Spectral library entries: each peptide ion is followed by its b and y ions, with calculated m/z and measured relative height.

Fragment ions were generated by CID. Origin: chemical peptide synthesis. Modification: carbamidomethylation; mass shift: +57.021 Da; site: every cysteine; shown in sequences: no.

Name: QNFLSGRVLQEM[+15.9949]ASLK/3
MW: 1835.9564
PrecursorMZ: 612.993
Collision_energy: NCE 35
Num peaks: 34
243.11 3 b2
260.20 2 y2
283.15 1 y5^2
347.23 2 y3
390.18 4 b3
402.21 1 b7^2
411.70 4 y7^2
418.27 2 y4
451.75 2 b8^2
468.25 4 y8^2
503.26 3 b4
508.29 3 b9^2
517.78 2 y9^2
565.30 3 y5
572.32 4 b10^2
590.29 1 b5
624.34 45 y11^2
636.84 2 b11^2
647.31 1 b6
667.86 100 y12^2
694.34 10 y6
710.36 1 b12^2
724.40 44 y13^2
745.87 1 b13^2
797.93 41 y14^2
803.42 3 b7
822.40 16 y7
845.93 4 b15^2
854.96 3 y15^2
902.48 1 b8
935.49 5 y8
1015.57 1 b9
1034.56 1 y9
1272.67 1 b11

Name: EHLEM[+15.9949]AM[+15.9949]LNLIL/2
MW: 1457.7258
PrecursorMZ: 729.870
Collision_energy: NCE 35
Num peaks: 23
245.19 2 y2
267.11 1 b2
358.27 1 y3
380.19 1 b3
437.68 1 b7^2
472.31 1 y4
494.22 1 b8^2
509.24 1 b4
551.24 3 b9^2
585.40 3 y5
607.78 73 b10^2
656.27 4 b5
664.32 100 b11^2
727.31 1 b6
803.47 1 y7
874.34 3 b7
950.50 2 y8
987.43 3 b8
1079.55 2 y9
1101.47 3 b9
1192.63 1 y10
1214.55 17 b10
1327.64 1 b11

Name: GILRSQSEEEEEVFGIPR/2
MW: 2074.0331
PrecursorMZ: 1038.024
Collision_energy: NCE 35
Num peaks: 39
385.26 5 y3
440.30 20 b4
442.28 21 y4
500.76 2 b9^2
527.33 12 b5
565.28 1 b10^2
589.35 34 y5
629.80 4 b11^2
655.39 12 b6
667.32 3 y11^2
688.41 100 y6
694.32 7 b12^2
710.83 2 y12^2
742.42 6 b7
743.85 6 b13^2
817.39 76 b14^2
817.46 76 y7
818.38 17 y14^2
845.90 4 b15^2
871.46 62 b8
896.43 10 y15^2
902.44 4 b16^2
946.50 77 y8
952.97 15 y16^2
1000.51 66 b9
1075.54 61 y9
1129.55 77 b10
1204.58 86 y10
1258.59 64 b11
1333.63 31 y11
1387.63 89 b12
1420.66 50 y12
1486.70 19 b13
1548.72 9 y13
1633.77 15 b14
1635.75 81 y14
1690.79 29 b15
1803.88 67 b16
1900.93 8 b17

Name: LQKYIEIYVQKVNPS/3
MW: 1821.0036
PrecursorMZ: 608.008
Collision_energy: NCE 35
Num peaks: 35
203.10 9 y2
242.15 2 b2
267.16 1 b4^2
317.15 3 y3
336.69 2 y6^2
370.24 2 b3
386.22 6 y7^2
388.22 1 b6^2
416.21 1 y4
444.76 6 b7^2
467.75 9 y8^2
524.30 3 y9^2
526.29 17 b8^2
533.31 1 b4
544.31 10 y5
575.83 10 b9^2
588.82 2 y10^2
639.86 6 b10^2
645.36 1 y11^2
646.39 3 b5
672.37 24 y6
703.91 6 b11^2
726.89 1 y12^2
753.44 22 b12^2
771.44 15 y7
775.43 5 b6
790.94 3 y13^2
810.46 100 b13^2
854.97 2 y14^2
888.52 10 b7
934.50 6 y8
1047.58 1 y9
1051.58 5 b8
1150.65 1 b9
1278.71 1 b10

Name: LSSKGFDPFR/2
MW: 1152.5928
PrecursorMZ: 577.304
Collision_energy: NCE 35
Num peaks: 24
175.12 3 y1
201.12 1 b2
237.14 1 b5^2
288.16 1 b3
322.19 1 y2
341.17 1 y5^2
368.19 1 b7^2
416.25 4 b4
419.24 100 y3
433.73 8 y7^2
473.27 3 b5
477.25 16 y8^2
490.25 3 b9^2
520.76 13 y9^2
534.27 6 y4
620.34 3 b6
681.34 5 y5
735.37 71 b7
738.36 37 y6
832.42 1 b8
866.45 4 y7
953.48 4 y8
979.49 3 b9
1040.52 1 y9

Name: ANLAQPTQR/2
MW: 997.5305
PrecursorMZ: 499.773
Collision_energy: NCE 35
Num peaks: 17
175.12 11 y1
186.09 30 b2
251.14 1 y4^2
299.17 36 b3
303.18 5 y2
315.17 3 y5^2
350.69 1 y6^2
370.21 53 b4
404.23 4 y3
407.23 30 y7^2
464.25 21 y8^2
595.32 3 b6
629.34 100 y5
696.37 2 b7
700.37 80 y6
813.46 21 y7
824.43 5 b8

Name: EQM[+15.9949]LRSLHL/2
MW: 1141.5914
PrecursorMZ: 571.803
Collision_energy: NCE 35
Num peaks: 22
235.14 1 y4^2
258.11 2 b2
269.16 16 y2
313.19 1 y5^2
369.73 1 y6^2
381.18 1 b6^2
382.24 2 y3
405.14 1 b3
437.73 1 b7^2
443.25 3 y7^2
469.28 5 y4
506.26 100 b8^2
507.28 17 y8^2
518.23 1 b4
625.38 5 y5
674.33 4 b5
738.46 4 y6
761.36 1 b6
874.45 28 b7
885.50 5 y7
1011.50 1 b8
1013.56 1 y8

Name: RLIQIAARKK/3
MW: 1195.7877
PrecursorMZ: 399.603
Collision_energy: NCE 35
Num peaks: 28
138.11 1 y2^2
147.11 6 y1
192.14 1 b3^2
216.16 1 y3^2
256.17 16 b4^2
270.19 9 b2
275.21 1 y2
287.20 9 y5^2
312.71 6 b5^2
343.74 6 y6^2
348.23 3 b6^2
383.28 37 b3
407.77 1 y7^2
431.31 3 y3
461.80 9 b8^2
464.31 2 y8^2
502.35 28 y4
511.34 70 b4
520.85 2 y9^2
525.85 100 b9^2
573.38 39 y5
624.42 23 b5
686.47 9 y6
695.46 2 b6
766.49 1 b7
814.53 1 y7
922.59 1 b8
927.61 1 y8

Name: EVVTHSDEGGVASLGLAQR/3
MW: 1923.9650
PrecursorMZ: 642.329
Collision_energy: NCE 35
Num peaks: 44
229.12 1 b2
244.15 1 y4^2
303.18 11 y2
327.17 1 b6^2
328.19 1 b3
329.21 1 y6^2
372.72 2 y7^2
374.21 19 y3
408.24 4 y8^2
429.23 1 b4
449.20 1 b8^2
457.77 1 y9^2
477.71 1 b9^2
486.29 1 y10^2
487.30 19 y4
506.22 3 b10^2
544.32 100 y5
555.76 17 b11^2
566.29 1 b5
579.32 1 y12^2
591.28 32 b12^2
634.79 9 b13^2
636.83 1 y13^2
657.40 11 y6
719.84 28 b15^2
744.44 20 y7
748.88 1 y15^2
768.35 2 b7
776.39 31 b16^2
799.40 1 y16^2
815.47 15 y8
897.39 2 b8
898.47 1 y18^2
914.54 1 y9
954.42 1 b9
971.56 1 y10
1011.44 5 b10
1028.58 1 y11
1110.51 5 b11
1181.54 2 b12
1268.58 1 b13
1272.65 1 y13
1381.66 1 b14
1438.68 1 b15